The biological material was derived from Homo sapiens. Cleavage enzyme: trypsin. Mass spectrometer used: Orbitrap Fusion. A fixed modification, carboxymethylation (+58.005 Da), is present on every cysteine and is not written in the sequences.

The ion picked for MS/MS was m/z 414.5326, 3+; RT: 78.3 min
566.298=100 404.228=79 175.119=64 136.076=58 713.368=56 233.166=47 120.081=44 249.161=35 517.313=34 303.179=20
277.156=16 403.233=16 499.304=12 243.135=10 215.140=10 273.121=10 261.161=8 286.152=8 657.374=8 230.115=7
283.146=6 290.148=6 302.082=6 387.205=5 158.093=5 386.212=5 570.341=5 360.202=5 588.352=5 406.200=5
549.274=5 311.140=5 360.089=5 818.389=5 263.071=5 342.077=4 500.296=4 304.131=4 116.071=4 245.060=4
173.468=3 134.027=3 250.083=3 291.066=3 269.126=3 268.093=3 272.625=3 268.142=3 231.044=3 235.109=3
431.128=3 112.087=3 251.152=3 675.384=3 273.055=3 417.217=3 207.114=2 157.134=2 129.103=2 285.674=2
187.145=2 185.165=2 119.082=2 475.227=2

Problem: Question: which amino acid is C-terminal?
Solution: Arginine [R].

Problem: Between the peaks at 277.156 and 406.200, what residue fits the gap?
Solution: That is a gap of 129.044, so it matches glutamate (E) (residue mass 129.043).

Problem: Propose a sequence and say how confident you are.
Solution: YLECSALTQR, probability 99%

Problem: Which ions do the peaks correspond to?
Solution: 175.119 (y1); 303.179 (y2); 404.228 (y3); 517.313 (y4); 588.352 (y5); 675.384 (y6); 277.156 (b2); 406.200 (b3); 158.093 (y1-NH3); 286.152 (y2-NH3); 387.205 (y3-NH3); 499.304 (y4-H2O); 570.341 (y5-H2O); 285.674 (y5-H2O 2+); 657.374 (y6-H2O); 818.389 (y7-H2O); 249.161 (a2); 187.145 (int. LT-CO); 215.140 (int. LT); 230.115 (int. TQ); 243.135 (int. LE); 263.071 (int. EC-CO); 273.055 (int. EC-H2O); 291.066 (int. EC); 112.087 (immonium R-NH3); 136.076 (immonium Y)

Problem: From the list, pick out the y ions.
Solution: y1, y2, y3, y4, y5 and y6.